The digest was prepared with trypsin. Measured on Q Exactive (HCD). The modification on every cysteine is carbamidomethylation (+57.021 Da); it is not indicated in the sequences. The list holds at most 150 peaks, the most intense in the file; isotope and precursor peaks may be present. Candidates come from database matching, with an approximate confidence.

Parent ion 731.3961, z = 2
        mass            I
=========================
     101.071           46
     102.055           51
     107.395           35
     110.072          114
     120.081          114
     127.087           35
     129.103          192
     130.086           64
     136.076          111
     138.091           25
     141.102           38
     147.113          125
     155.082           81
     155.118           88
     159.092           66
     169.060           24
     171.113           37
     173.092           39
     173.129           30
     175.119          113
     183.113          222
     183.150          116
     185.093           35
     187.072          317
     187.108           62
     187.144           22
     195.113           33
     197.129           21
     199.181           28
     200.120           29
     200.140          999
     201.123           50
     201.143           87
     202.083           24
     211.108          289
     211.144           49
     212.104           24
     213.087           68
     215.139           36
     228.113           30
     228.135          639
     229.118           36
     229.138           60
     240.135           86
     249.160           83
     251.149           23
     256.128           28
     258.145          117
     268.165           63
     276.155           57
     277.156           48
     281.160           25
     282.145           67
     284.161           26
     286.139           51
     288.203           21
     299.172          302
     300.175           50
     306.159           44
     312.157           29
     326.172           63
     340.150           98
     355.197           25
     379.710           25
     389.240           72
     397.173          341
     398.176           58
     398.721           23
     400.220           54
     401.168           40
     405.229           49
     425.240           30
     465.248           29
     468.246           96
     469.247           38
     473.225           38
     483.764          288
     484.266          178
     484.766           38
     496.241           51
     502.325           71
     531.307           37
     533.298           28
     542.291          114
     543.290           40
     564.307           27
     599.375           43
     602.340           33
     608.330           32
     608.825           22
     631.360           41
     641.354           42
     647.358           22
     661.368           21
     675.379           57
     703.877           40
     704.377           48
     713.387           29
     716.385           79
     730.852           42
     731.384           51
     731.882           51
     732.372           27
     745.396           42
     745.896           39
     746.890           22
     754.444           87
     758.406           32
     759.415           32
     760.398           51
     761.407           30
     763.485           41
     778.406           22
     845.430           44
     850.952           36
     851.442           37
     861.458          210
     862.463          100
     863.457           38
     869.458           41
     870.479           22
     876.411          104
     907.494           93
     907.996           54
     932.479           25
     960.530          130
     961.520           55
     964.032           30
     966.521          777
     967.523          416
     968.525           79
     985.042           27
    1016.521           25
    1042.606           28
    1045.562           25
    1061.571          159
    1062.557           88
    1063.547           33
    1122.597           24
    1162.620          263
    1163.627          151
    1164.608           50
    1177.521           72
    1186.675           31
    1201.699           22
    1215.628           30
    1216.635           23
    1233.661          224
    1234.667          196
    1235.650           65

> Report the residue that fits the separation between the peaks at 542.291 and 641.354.
Spacing 99.063 -> valine (V), residue mass 99.068.

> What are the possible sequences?
[Gln->pyro-Glu]-QVEGVPDLVHVMR (very likely, 90%)

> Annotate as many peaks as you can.
imm Q = 101.07, imm E = 102.06, imm H = 110.07, y1 = 175.12, a2 = 183.11, b2 = 211.11, internal VEG = 286.14, y2 = 306.16, a3 = 312.16, internal PDL = 326.17, b3 = 340.15, b4 = 397.17, b4 isotope = 398.18, y3 = 405.23, internal VPDL = 425.24, internal DLVH = 465.25, a5 = 468.25, a5 isotope = 469.25, y8 2+ = 483.76, y8 2+ isotope = 484.27, y8 2+ 2nd isotope = 484.77, b5 = 496.24, y9 2+ = 533.30, y4 = 542.29, y4 isotope = 543.29, y5 = 641.35, internal PDLVHV = 661.37, prec 2+ = 731.38, prec 2+ isotope = 731.88, y6 = 754.44, y8 = 966.52, y8 isotope = 967.52, y8 2nd isotope = 968.53
Probable co-eluting peptide: NLATTVTEEILEK [z=2] - y1 = 147.11, b2 = 228.14, y2 = 276.16, b3 = 299.17, y3 = 389.24, b4 = 400.22, y4 = 502.33, y7 = 861.46, y8 = 960.53, y9 = 1061.57, y10 = 1162.62, y11 = 1233.66